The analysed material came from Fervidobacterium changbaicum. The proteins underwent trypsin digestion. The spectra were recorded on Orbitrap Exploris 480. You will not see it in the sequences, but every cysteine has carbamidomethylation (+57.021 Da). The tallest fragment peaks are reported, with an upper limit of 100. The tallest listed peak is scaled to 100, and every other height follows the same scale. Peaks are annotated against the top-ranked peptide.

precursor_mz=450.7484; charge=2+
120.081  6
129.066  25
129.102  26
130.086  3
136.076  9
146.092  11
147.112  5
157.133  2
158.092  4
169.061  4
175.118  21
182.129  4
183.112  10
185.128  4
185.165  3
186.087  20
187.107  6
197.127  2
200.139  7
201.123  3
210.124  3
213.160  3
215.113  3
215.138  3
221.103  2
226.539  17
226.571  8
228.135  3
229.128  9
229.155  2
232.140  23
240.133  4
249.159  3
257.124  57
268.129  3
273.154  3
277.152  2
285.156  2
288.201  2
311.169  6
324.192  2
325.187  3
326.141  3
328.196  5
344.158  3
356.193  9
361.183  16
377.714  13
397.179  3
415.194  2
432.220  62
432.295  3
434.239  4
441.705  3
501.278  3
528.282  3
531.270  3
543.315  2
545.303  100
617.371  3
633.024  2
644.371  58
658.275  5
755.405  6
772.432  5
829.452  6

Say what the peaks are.
175.118 -> y1 +R | 232.140 -> y2 +G | 361.183 -> y3 +E | 432.220 -> y4 +A | 545.303 -> y5 +L | 273.154 -> y5++ | 644.371 -> y6 +V | 772.432 -> y7 +Q | 829.452 -> y8 +G | 129.066 -> b2 +AG | 257.124 -> b3 +Q | 356.193 -> b4 +V | 158.092 -> y1-NH3 | 215.113 -> y2-NH3 | 344.158 -> y3-NH3 | 415.194 -> y4-NH3 | 528.282 -> y5-NH3 | 755.405 -> y7-NH3 | 377.714 -> y7-H2O++ | 229.128 -> a3 | 328.196 -> a4 | 157.133 -> internal LA-CO | 185.128 -> internal LA | 185.165 -> internal VL-CO | 186.087 -> internal GQ | 200.139 -> internal QV-CO | 213.160 -> internal VL | 228.135 -> internal QV | 285.156 -> internal GQV

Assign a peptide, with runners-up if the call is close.
1. AGQVLAEGR [99%]

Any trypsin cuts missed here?
Count: 0.

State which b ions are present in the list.
b2, b3 and b4.